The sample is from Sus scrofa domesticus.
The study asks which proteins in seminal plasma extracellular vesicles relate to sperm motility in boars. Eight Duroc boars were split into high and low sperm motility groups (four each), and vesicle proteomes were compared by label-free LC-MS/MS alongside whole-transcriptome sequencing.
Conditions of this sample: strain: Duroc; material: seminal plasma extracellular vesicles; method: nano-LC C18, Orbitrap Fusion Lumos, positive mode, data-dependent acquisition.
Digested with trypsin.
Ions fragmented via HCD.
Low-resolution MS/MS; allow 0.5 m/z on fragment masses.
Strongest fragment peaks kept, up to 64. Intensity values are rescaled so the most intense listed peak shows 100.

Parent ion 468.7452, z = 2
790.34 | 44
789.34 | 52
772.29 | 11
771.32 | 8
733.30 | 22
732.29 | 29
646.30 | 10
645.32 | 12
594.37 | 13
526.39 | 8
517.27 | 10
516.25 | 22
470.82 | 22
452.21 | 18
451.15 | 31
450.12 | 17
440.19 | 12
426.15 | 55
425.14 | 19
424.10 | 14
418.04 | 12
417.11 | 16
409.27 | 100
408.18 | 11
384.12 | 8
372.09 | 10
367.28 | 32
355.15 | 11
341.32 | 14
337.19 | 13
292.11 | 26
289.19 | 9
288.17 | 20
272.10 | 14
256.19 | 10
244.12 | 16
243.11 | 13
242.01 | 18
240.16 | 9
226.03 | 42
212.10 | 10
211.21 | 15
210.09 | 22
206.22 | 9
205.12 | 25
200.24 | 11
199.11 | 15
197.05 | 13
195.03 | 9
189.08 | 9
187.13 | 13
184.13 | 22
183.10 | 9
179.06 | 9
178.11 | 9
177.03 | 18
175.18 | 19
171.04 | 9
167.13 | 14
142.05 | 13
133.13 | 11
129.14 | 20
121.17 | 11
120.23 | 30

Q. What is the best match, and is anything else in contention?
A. FGSEVELR (high)

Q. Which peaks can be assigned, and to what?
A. 175.18 (y1), 177.03 (a2), 187.13 (b2-H2O), 205.12 (b2), 288.17 (y2), 292.11 (b3), 417.11 (y3), 516.25 (y4), 645.32 (y5), 732.29 (y6), 771.32 (y7-H2O), 772.29 (y7-NH3), 789.34 (y7)

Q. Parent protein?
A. Angiotensin-converting enzyme (ACE, F1RRW5), residues 1300 to 1307 (shared; other genes: 7).

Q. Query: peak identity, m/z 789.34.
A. m/z 789.34 corresponds to y7, i.e. the last 7 residues (GSEVELR), charge 1+.

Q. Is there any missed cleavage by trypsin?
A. No missed sites.

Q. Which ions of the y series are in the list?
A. y1, y2, y3, y4, y5, y6 and y7.